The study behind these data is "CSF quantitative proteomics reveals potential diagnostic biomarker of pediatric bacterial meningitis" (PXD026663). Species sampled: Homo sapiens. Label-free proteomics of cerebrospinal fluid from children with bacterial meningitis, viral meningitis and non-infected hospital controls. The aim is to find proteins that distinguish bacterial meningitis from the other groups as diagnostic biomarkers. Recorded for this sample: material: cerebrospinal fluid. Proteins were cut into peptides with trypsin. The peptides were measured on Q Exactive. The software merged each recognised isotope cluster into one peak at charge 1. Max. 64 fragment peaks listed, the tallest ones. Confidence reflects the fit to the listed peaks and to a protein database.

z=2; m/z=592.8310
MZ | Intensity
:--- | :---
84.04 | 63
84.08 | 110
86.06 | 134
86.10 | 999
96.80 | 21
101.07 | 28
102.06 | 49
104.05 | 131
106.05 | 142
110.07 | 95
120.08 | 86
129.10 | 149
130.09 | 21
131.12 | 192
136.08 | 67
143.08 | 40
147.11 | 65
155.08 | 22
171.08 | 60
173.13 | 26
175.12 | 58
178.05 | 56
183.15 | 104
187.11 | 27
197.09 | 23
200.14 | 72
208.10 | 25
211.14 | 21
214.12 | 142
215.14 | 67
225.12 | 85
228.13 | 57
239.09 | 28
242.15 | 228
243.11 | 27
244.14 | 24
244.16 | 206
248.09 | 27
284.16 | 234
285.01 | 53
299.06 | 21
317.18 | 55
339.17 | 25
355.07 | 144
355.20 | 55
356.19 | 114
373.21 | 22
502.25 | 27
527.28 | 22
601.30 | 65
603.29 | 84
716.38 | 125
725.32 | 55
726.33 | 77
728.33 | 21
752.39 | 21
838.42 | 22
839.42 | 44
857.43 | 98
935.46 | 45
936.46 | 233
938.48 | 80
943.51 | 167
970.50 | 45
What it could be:
1) IQNILTEEPK	99%
Elemental formula: C52H89N13O18; Calculated monoisotopic mass: 1183.6449 Da; Explained intensity: 46%; Backbone bonds with an ion: 8 of 9; Species: Homo sapiens; Observed mass: 1183.647 Da
Peak annotations:
imm. E-18 84.04
imm. K-17 84.08
imm. L/I 86.10
imm. Q 101.07
imm. E 102.06
y1-18 129.10
y1-17 130.09
y1 147.11
b2-17 225.12
b2 242.15
y2 244.16
b3-17 339.17
y3-18 355.20
b3 356.19
y3 373.21
y4 502.25
y9-18(2+) 527.28
y5 603.29
y6 716.38
y8 943.51